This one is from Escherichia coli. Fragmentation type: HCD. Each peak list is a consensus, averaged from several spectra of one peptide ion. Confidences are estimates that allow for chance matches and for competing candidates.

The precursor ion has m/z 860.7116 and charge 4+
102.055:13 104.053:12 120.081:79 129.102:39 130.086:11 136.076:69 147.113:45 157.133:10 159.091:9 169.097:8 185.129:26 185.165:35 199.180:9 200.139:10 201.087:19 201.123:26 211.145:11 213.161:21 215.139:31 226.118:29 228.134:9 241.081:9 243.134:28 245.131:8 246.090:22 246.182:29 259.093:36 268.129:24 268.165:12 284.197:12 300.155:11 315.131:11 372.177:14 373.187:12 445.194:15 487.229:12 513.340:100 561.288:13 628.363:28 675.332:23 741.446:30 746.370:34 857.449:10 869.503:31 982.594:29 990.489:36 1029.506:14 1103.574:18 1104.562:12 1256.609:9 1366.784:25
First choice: EELPQFNSPTILLAEN[+0.9840]IYPSTVLQLDPAVVK, 0.65; alternatively EELPQFN[+0.9840]SPTILLAENIYPSTVLQLDPAVVK, 0.25
The doubt is over which residue is modified.
Peaks accounted for under the best match: 102.055 a1, 120.081 Imm-F, 129.102 y1-18, 130.086 y1-17, 136.076 Imm-Y, 147.113 y1, 157.133 internal LA-28, 169.097 internal PA, 185.129 internal LA, 185.165 internal VL-28, 201.087 internal AE, 201.123 internal TV, 211.145 internal LP, 213.161 internal VL, 215.139 internal TI, 226.118 internal PQ, 241.081 b2-18, 243.134 internal EL, 246.182 y2, 259.093 b2, 268.165 internal PAV, 372.177 b3, 373.187 internal PQF, 487.229 internal PQFN, 513.340 y5, 628.363 y6, 741.446 y7, 869.503 y8, 982.594 y9, 1256.609 b11, 1366.784 y13